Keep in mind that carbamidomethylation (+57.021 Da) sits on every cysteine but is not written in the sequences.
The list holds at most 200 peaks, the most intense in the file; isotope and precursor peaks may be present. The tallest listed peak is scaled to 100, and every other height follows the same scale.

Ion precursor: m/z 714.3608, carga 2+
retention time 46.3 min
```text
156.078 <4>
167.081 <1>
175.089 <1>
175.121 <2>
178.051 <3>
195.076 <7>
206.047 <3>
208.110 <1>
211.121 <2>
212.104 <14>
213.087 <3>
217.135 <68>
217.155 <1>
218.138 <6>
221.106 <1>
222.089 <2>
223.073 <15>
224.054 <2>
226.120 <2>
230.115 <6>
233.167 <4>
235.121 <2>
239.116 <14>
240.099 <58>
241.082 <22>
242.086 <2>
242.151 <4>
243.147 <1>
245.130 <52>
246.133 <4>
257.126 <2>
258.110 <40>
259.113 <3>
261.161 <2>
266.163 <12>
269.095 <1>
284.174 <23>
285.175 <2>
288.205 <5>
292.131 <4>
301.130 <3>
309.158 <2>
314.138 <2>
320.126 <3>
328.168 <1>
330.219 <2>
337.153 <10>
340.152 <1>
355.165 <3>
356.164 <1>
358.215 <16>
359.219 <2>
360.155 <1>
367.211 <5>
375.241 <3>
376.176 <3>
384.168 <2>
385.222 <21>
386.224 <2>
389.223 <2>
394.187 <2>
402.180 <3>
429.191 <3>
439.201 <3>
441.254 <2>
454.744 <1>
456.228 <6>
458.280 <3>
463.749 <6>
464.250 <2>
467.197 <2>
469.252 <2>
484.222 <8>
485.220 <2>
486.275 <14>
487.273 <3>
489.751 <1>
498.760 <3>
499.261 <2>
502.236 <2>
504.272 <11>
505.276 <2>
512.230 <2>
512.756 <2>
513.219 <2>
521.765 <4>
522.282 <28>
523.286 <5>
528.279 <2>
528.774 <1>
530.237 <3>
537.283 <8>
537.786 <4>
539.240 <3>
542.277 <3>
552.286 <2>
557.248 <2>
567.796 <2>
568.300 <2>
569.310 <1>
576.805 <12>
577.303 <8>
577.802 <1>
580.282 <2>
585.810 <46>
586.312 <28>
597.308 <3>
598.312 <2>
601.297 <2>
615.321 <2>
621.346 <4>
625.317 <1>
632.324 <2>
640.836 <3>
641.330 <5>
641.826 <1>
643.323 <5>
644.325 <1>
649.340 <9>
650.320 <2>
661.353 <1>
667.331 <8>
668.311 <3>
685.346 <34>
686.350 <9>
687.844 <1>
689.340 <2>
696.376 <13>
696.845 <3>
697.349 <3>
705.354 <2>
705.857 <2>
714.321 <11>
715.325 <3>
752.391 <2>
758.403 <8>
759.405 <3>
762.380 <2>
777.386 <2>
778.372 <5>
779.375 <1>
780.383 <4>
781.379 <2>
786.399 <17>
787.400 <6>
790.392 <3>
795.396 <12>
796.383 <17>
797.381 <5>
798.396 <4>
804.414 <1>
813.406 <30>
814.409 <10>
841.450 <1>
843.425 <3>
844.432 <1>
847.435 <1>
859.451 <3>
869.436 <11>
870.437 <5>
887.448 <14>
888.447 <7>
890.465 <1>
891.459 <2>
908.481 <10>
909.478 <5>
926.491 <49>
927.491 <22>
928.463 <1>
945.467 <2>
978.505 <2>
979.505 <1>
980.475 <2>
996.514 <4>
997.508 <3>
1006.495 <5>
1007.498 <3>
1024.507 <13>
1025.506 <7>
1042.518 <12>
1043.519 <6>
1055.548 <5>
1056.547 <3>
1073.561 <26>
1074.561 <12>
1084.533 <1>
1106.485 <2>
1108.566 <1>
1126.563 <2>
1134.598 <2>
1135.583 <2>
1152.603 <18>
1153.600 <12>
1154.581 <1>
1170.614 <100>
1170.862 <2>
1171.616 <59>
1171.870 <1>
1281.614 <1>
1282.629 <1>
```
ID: EQPFLQYHTHK
Posterior probability: 0.99
Modifications: none
Molecular formula: C66H94N18O18
Share of listed intensity explained: 75%
Cleavages seen: 9 of 10
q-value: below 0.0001
Precursor neutral mass: 1426.707 Da
Residues whose order the peaks leave open: E1-Q2
Explained peaks:
284.174	y2
385.222	y3
522.282	y4
685.346	y5
813.406	y6
926.491	y7
463.749	y7(2+)
1073.561	y8
537.283	y8(2+)
1170.614	y9
585.810	y9(2+)
258.110	b2
355.165	b3
502.236	b4
615.321	b5
1281.614	b10
266.163	y2-H2O
367.211	y3-H2O
504.272	y4-H2O
667.331	y5-H2O
795.396	y6-H2O
796.383	y6-NH3
908.481	y7-H2O
454.744	y7-H2O(2+)
1055.548	y8-H2O
528.279	y8-H2O(2+)
528.774	y8-NH3(2+)
1152.603	y9-H2O
576.805	y9-H2O(2+)
640.836	y10-H2O(2+)
641.330	y10-NH3(2+)
240.099	b2-H2O
241.082	b2-NH3
337.153	b3-H2O
484.222	b4-H2O
597.308	b5-H2O
230.115	a2
705.354	precursor-H2O(2+)
211.121	int HT-CO
217.135	int PF-CO
221.106	int HT-H2O
226.120	int QP
233.167	int FL-CO
239.116	int HT
242.151	int LQ
245.130	int PF
261.161	int FL
292.131	int QY
301.130	int YH
358.215	int PFL
376.176	int HTH
384.168	int YHT-H2O
389.223	int FLQ
402.180	int YHT
429.191	int QYH
486.275	int QPFL
530.237	int QYHT
539.240	int YHTH
542.277	int LQYH
552.286	int FLQY
649.340	int PFLQY
786.399	int PFLQYH
218.138	int PF-CO 13C
242.086	b2-NH3 13C
246.133	int PF 13C
259.113	b2 13C
285.175	y2 13C
359.219	int PFL 13C
386.224	y3 13C
464.250	y7(2+) 13C
487.273	int QPFL 13C
505.276	y4-H2O 13C
523.286	y4 13C
537.786	y8(2+) 13C
577.303	y9-H2O(2+) 13C
577.802	y9-H2O(2+) 13C2
586.312	y9(2+) 13C
598.312	b5-H2O 13C
641.826	y10-NH3(2+) 13C
686.350	y5 13C
705.857	precursor-H2O(2+) 13C
787.400	int PFLQYH 13C
797.381	y6-NH3 13C
814.409	y6 13C
909.478	y7-H2O 13C
927.491	y7 13C
1056.547	y8-H2O 13C
1074.561	y8 13C
1153.600	y9-H2O 13C
1171.616	y9 13C

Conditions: Source species: Bombyx mori. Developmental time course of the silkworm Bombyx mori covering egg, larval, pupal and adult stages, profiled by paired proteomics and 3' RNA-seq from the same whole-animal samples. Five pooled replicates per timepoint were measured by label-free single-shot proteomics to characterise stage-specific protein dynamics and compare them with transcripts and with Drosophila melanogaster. Recorded for this sample: material: whole animal; time: egg, freshly laid (white); stage: egg. Peptides were generated by digestion with trypsin. Peptides were fragmented with HCD and the spectra were recorded on Orbitrap Exploris 480.